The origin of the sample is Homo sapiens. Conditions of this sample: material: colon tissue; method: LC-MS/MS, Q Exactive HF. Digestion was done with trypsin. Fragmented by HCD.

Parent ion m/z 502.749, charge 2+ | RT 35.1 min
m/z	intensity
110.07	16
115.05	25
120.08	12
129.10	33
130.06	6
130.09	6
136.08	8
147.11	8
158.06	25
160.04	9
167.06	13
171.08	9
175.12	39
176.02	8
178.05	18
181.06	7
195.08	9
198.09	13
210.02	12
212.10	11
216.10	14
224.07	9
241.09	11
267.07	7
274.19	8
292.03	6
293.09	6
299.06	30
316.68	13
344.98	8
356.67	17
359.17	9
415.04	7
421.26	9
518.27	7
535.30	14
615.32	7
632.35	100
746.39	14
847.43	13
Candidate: [Carbamyl]-NTNPNFVR
Confidence in the match: 99%
Lower-ranked matches: nothing close
Calculated monoisotopic mass: 1003.4835 Da | Matched intensity: 54% | Bond coverage: 7 of 7 | Residues the ladder does not order: none
Annotated peaks: immonium F = 120.08, a1 = 130.06, b1 = 158.06, y1 = 175.12, int TN-H2O = 198.09, int NP = 212.10, int TN = 216.10, b2-H2O = 241.09, y2 = 274.19, y5(2+) = 316.68, int PNF = 359.17, y3 = 421.26, y4-NH3 = 518.27, y4 = 535.30, y5-NH3 = 615.32, y5 = 632.35, y6 = 746.39, y7 = 847.43